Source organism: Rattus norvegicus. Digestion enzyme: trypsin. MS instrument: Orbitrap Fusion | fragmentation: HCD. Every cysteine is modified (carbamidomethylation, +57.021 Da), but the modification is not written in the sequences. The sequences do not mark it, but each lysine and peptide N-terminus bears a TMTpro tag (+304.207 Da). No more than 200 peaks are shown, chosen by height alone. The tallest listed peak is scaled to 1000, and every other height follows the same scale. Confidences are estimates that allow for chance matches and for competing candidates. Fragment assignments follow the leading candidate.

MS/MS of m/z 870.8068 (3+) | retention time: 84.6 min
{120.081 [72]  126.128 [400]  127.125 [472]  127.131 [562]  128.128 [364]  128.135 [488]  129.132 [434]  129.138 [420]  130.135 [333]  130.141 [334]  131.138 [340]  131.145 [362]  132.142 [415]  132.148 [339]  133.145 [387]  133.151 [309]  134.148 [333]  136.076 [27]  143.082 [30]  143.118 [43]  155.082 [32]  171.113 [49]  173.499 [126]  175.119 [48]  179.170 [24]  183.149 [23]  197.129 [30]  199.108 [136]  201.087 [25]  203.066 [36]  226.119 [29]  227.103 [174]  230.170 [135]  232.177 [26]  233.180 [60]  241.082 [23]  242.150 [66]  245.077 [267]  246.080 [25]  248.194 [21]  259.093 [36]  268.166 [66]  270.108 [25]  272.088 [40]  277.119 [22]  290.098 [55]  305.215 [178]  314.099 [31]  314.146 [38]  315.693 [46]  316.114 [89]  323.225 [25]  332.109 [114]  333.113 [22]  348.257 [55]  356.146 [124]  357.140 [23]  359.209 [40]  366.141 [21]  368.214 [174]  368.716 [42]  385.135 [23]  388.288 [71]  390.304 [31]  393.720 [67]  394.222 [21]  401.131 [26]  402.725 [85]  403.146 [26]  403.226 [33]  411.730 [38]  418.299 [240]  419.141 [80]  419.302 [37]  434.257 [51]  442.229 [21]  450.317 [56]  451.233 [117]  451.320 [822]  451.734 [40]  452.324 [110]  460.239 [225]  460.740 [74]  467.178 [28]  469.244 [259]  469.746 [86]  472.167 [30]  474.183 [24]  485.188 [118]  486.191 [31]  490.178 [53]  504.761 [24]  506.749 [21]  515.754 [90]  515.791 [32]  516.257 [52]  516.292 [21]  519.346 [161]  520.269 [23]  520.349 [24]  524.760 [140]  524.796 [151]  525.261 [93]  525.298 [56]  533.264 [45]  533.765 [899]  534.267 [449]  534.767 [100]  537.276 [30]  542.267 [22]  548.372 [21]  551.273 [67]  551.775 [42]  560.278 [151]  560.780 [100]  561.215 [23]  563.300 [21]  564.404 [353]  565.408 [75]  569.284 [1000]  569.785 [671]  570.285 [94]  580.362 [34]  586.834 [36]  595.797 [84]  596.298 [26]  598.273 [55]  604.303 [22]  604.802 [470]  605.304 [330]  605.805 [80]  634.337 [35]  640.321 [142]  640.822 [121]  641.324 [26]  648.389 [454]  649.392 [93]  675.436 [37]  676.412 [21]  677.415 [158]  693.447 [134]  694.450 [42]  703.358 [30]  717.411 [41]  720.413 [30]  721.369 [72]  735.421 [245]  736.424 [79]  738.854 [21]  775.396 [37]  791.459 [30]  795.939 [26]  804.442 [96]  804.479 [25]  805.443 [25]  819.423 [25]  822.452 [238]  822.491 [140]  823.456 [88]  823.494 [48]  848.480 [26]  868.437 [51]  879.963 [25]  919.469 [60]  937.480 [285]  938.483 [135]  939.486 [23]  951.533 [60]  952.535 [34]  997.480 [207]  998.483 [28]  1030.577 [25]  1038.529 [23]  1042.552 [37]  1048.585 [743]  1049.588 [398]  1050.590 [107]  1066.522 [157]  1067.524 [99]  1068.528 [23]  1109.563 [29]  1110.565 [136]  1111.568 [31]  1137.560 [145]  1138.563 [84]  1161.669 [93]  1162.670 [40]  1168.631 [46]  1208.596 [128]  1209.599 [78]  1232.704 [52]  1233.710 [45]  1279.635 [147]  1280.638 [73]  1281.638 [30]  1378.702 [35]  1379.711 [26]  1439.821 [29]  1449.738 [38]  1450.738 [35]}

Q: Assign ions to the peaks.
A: 126.128 [tag reporter]; 127.125 [tag reporter]; 127.131 [tag reporter]; 128.128 [tag reporter]; 128.135 [tag reporter]; 129.132 [tag reporter]; 129.138 [tag reporter]; 130.135 [tag reporter]; 130.141 [tag reporter]; 131.138 [tag reporter]; 131.145 [tag reporter]; 132.142 [tag reporter]; 132.148 [tag reporter]; 133.145 [tag reporter]; 133.151 [tag reporter]; 134.148 [tag reporter]; 242.150 [int(AAV)]; 272.088 [int(SSD-H2O)]; 290.098 [int(SSD)]; 305.215 [cleaved tag]; 314.099 [int(SDE-H2O)]; 316.114 [int(DEA)]; 332.109 [int(SDE)]; 333.113 [int(SDE) iso1]; 356.146 [int(PEE)]; 390.304 [a1]; 403.146 [int(SDEA)]; 418.299 [b1]; 419.141 [int(ESSD)]; 419.302 [b1 iso1]; 451.320 [y1]; 452.324 [y1 iso1]; 485.188 [int(PEEE)]; 486.191 [int(PEEE) iso1]; 515.791 [y6-H2O²⁺]; 516.292 [y6-H2O²⁺ iso1]; 519.346 [b2]; 520.349 [b2 iso1]; 524.796 [y6²⁺]; 525.298 [y6²⁺ iso1]; 564.404 [y2]; 565.408 [y2 iso1]; 598.273 [int(PEEEL)]; 648.389 [b3]; 649.392 [b3 iso1]; 675.436 [y3-H2O]; 693.447 [y3]; 694.450 [y3 iso1]; 717.411 [b4-H2O]; 735.421 [b4]; 736.424 [b4 iso1]; 804.442 [b5-H2O]; 804.479 [y4-H2O]; 805.443 [b5-H2O iso1]; 822.452 [b5]; 822.491 [y4]; 823.456 [b5 iso1]; 823.494 [y4 iso1]; 919.469 [b6-H2O]; 937.480 [b6]; 938.483 [b6 iso1]; 939.486 [b6 iso2]; 951.533 [y5]; 952.535 [y5 iso1]; 1030.577 [y6-H2O]; 1038.529 [a7]; 1048.585 [y6]; 1049.588 [y6 iso1]; 1050.590 [y6 iso2]; 1066.522 [b7]; 1067.524 [b7 iso1]; 1068.528 [b7 iso2]; 1109.563 [a8]; 1137.560 [b8]; 1138.563 [b8 iso1]; 1161.669 [y7]; 1162.670 [y7 iso1]; 1208.596 [b9]; 1209.599 [b9 iso1]; 1232.704 [y8]; 1233.710 [y8 iso1]; 1279.635 [b10]; 1280.638 [b10 iso1]; 1281.638 [b10 iso2]; 1378.702 [b11]; 1379.711 [b11 iso1]; 1449.738 [b12]; 1450.738 [b12 iso1]

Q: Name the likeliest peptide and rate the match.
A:
1) LTESSDEAAAVALPEEELK, 99%